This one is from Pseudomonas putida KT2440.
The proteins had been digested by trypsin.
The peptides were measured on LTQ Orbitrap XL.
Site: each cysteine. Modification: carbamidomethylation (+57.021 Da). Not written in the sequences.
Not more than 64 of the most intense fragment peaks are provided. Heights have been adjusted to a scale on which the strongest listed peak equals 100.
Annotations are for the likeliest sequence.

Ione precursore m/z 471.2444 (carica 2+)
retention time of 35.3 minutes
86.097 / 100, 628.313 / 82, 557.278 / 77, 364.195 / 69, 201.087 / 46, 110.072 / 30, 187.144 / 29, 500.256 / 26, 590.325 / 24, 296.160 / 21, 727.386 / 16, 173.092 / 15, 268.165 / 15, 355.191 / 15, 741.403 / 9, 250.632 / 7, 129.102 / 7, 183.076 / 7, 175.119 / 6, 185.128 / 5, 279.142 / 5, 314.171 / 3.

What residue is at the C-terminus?
That is arginine (R).

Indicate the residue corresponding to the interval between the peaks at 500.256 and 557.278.
Taking the difference yields 57.022, in agreement with glycine (G), residue mass 57.021.

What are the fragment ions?
175.119 = y1 | 500.256 = y4 | 250.632 = y4²⁺ | 557.278 = y5 | 279.142 = y5²⁺ | 628.313 = y6 | 741.403 = y7 | 201.087 = b2 | 314.171 = b3 | 183.076 = b2-H2O | 296.160 = b3-H2O | 173.092 = a2 | 185.128 = int. AI | 86.097 = immonium L/I

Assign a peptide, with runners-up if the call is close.
EAIAGPNNR, 99%

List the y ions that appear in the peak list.
y1, y4, y5, y6 and y7.

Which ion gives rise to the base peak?
The peak at m/z 86.097 comes from immonium L/I, that is, the immonium ion of leucine or isoleucine.

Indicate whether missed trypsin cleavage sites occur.
No.